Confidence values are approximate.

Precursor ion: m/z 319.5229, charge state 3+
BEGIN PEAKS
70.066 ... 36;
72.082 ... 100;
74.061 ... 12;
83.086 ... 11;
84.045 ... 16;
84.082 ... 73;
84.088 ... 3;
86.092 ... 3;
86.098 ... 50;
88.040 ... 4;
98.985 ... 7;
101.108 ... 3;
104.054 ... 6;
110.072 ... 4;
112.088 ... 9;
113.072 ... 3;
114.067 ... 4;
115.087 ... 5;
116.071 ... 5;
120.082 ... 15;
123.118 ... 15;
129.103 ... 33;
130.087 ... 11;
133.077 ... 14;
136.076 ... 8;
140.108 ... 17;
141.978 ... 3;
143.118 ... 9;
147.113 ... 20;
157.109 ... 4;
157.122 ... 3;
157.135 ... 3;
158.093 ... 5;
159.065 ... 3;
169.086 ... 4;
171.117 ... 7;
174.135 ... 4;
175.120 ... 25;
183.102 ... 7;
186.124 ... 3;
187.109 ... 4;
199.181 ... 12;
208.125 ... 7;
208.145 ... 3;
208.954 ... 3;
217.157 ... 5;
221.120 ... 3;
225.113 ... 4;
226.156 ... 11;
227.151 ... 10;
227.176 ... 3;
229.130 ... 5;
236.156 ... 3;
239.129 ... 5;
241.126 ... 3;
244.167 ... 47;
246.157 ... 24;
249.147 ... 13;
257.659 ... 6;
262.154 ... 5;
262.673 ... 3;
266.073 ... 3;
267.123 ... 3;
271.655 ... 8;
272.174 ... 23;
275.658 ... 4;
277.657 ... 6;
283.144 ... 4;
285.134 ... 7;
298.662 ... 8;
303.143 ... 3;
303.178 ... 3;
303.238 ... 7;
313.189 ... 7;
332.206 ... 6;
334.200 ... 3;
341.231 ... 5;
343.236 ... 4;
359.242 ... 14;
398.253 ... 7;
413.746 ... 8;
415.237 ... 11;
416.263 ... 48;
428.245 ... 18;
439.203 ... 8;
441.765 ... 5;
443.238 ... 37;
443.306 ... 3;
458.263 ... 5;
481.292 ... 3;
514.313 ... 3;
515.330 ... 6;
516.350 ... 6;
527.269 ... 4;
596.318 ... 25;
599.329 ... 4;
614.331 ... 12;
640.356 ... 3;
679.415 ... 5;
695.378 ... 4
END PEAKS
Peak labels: V immonium 72.082, K-NH3 immonium 84.082, y2 244.167, P immonium 70.066, y1-H2O 129.103, b5-H2O 596.318, y1 147.113, b5 614.331, y1(2+) 74.061, y2-H2O 226.156, y1-NH3 130.087, R-NH3 immonium 112.088, b5-H2O(2+) 298.662, b3 398.253, b2(2+) 171.117, b2 341.231, y4 458.263, y3 343.236, y5(3+) 187.109, D immonium 88.040, K immonium 101.108, b4-H2O 481.292, y4-NH3(2+) 221.120
Rank 1: RK[+56.0262]GTDVPK
Certainty: very likely, 90%
Calculated mass: 955.5451 Da | Share of listed intensity explained: 41% | Stretches of unproven order: R1-K2

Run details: Sample species: Homo sapiens. Recorded for this sample: strain: U2OS; material: cells (histone gel bands from total extract). Digestion enzyme: trypsin. The fragmentation method was HCD, and the measurements were made on Q Exactive HF.